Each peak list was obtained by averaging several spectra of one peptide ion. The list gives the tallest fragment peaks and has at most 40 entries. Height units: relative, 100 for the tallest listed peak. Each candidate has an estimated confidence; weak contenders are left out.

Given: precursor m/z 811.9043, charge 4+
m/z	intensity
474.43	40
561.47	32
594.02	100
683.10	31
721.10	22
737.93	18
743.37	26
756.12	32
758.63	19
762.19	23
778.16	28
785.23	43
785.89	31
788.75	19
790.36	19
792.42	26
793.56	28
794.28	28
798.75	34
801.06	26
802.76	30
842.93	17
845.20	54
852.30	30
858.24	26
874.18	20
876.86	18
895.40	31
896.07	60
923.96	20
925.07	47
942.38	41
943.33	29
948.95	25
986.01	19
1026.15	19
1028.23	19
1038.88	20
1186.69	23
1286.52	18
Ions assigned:
  474.43 y4
  561.47 y5
  762.19 y14^2
  1186.69 b8
  594.02 b8^2
  1026.15 b16^2
  1286.52 b21^2
  923.96 y17-H2O^2
Best hit: [iTRAQ8plex]-TC[Carbamidomethyl]IHTPGDPPMLPTDLSQSSMLSALDR - 90%
PTMs: an iTRAQ 8-plex tag on the N-terminus and carbamidomethylation on C2 | Monoisotopic mass: 3243.5881 Da | Explained intensity: 23% | Cleavages seen: 6 of 26

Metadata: Sampled organism(s): Arabidopsis thaliana. The fragments were produced by CID. Fragment masses are of low resolution, good to about 0.5 m/z.